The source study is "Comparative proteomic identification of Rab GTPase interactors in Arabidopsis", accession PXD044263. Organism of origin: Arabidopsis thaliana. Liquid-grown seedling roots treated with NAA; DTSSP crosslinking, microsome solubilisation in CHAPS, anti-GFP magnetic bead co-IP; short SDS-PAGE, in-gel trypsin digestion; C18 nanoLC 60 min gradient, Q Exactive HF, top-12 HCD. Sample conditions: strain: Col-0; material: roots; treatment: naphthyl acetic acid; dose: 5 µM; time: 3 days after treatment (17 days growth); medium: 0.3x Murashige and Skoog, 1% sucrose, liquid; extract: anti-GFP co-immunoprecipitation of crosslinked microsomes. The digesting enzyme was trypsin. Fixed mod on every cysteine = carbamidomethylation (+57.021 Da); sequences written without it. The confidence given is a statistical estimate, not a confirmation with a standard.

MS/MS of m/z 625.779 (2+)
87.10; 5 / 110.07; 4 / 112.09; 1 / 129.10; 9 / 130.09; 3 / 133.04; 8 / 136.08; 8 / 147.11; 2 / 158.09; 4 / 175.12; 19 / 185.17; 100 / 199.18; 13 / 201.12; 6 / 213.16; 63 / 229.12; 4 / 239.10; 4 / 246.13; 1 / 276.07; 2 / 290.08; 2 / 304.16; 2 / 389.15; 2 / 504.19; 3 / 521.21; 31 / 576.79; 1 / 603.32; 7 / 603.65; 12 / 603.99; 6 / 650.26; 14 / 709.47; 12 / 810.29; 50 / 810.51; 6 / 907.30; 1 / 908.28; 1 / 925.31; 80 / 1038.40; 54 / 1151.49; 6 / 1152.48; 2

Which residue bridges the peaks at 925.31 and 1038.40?
Subtraction gives 113.09, which matches the residue mass of leucine or isoleucine (L/I) (113.08).

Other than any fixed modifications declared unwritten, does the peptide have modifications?
None.

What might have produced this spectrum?
1) VLIDCEGCER (0.99)

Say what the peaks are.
{"imm R-NH3": 112.09, "imm C(cam)": 133.04, "y1-NH3": 158.09, "y1": 175.12, "a2": 185.17, "int ID-CO": 201.12, "b2": 213.16, "int ID": 229.12, "int DC": 276.07, "int CE": 290.08, "y2": 304.16, "int IDC": 389.15, "y4-NH3": 504.19, "y4": 521.21, "y5": 650.26, "y6": 810.29, "y7-H2O": 907.30, "y7-NH3": 908.28, "y7": 925.31, "y8": 1038.40, "y9": 1151.49}